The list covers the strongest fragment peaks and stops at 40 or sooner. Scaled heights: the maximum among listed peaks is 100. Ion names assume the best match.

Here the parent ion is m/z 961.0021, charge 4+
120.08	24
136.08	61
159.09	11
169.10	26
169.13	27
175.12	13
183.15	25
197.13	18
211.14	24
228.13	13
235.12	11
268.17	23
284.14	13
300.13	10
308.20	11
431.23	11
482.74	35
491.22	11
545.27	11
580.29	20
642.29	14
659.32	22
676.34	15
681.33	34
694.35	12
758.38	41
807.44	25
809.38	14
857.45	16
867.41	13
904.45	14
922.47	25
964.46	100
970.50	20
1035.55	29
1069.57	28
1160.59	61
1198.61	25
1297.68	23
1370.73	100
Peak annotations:
964.46,y8
1370.73,y12
1160.59,y10
136.08,Imm-Y
482.74,y8(2+)
681.33,y6
1035.55,b10
169.13,int VP-CO
169.10,int PA
183.15,int PL-CO
1198.61,b11
922.47,b9
211.14,int PL
1297.68,b12
268.17,int VPA
580.29,y5
197.13,int VP
904.45,b9-H2O
809.38,b8
284.14,int PW
867.41,y7
175.12,y1
159.09,Imm-W
545.27,int PAVYGG
235.12,int PH
308.20,int PLP
431.23,int YVPA
Interpretation: IDPHTGTSILYVPAVYGGNVVMSVPLPVPWTGYQGR (confidence 90%)
Modified residues: none | Monoisotopic mass: 3839.9709 Da | Error: +2.2 ppm | Explained intensity: 76% | Bond coverage: 12 of 35 | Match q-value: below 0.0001 | Protein match: Probable helicase with zinc finger domain (HELZ, P42694) | Position in protein: 1184-1219 | Neutral mass: 3839.979 Da | Order not fixed by the main ion series: I1-S8, P13-V24, P25-L26, P27-V28, G32-G35

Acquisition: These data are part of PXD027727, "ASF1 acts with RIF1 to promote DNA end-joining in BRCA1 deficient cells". In terms of species, the sample is from Homo sapiens. Conditions of this sample: strain: HEK293T; material: cells; genotype: overexpression of SFB-tagged ASF1A; treatment: bait: SFB-ASF1A; extract: tandem affinity purification. The digesting enzyme was trypsin. The spectra come from Q Exactive HF, and fragmentation was by HCD.